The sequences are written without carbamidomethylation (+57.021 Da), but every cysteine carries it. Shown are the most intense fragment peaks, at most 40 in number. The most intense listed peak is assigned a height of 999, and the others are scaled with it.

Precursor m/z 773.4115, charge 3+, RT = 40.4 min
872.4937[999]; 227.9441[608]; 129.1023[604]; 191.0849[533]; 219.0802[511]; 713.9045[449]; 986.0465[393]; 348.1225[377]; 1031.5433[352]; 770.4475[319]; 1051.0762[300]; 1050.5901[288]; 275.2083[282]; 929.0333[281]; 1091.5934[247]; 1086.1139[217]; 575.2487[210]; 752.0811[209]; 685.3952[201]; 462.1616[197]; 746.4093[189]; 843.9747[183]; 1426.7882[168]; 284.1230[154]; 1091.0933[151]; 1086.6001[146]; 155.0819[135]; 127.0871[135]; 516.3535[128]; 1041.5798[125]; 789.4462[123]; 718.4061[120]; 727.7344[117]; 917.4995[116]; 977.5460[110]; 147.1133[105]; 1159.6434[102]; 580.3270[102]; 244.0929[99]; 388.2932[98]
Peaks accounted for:
y1-H2O: 129.1023
y1: 147.1133
b2-CH4SO: 155.0819
a2: 191.0849
b2: 219.0802
int EN: 244.0929
y2: 275.2083
b3-CH4SO: 284.1230
b3: 348.1225
y3: 388.2932
b4: 462.1616
y4: 516.3535
b5: 575.2487
y10++: 580.3270
y12++: 685.3952
y13++: 713.9045
y6: 718.4061
precursor-CH4SO+++: 752.0811
y14++: 770.4475
y7: 789.4462
y15++: 843.9747
y16++: 872.4937
y8: 917.4995
y17++: 929.0333
y18-NH3++: 977.5460
y18++: 986.0465
y9: 1031.5433
y19-H2O++: 1041.5798
y19++: 1050.5901
y20++: 1086.1139
y10: 1159.6434
y13: 1426.7882
Best candidate: M[+15.9949]AENLGFLGPLKNQASDQIKK - 0.99
Monoisotopic mass: 2317.2100 Da | Cleavages seen: 18 of 20 | Observed mass: 2317.213 Da | Order not fixed by the main ion series: P10-L11, S16-D17

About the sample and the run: The study's record names Mus musculus and Heterocephalus glaber. Sample conditions: extract: in-gel tryptic digest. The proteins underwent trypsin digestion. Peptides were fragmented with HCD and the spectra were recorded on Orbitrap Exploris 480.